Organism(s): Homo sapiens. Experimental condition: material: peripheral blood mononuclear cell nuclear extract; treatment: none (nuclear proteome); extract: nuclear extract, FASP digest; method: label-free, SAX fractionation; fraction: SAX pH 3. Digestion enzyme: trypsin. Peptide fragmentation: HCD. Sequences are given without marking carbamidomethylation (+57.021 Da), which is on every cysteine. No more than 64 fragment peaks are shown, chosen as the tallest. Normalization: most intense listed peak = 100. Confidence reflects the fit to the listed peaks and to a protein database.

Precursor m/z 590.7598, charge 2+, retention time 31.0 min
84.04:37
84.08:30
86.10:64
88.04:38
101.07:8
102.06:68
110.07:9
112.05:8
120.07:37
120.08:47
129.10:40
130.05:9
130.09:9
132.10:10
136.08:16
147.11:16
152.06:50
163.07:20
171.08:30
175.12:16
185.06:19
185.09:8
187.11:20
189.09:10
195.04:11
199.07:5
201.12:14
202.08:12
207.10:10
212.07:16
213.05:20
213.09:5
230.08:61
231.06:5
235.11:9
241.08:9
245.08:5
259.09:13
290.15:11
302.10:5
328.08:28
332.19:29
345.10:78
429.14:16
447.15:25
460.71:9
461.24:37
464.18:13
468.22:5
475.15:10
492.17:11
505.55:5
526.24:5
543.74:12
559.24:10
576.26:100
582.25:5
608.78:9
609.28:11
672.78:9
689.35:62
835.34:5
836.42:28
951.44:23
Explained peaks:
147.11,y1 +K
332.19,y3 +GQ
461.24,y4 +E
576.26,y5 +N(+0.98)
689.35,y6 +I
836.42,y7 +F
951.44,y8 +D
230.08,b2 +DN
345.10,b3 +D
492.17,b4 +F
129.10,y1-18
130.09,y1-17
559.24,y5-17
212.07,b2-18
213.05,b2-17
328.08,b3-17
475.15,b4-17
88.04,a1
202.08,a2
464.18,a4
582.25,precursor-17^2
245.08,N(+0.98)E internal
302.10,N(+0.98)EG internal
84.04,immonium E-18
84.08,immonium K-17
86.10,immonium L/I
101.07,immonium Q
102.06,immonium E
120.08,immonium F
Assignment: DNDFIN(+0.98)EGQK (65%); or DNDFLN(+0.98)EGQK (30%)
These differ only by I and L, which have the same mass.
Observed mass: 1179.505 Da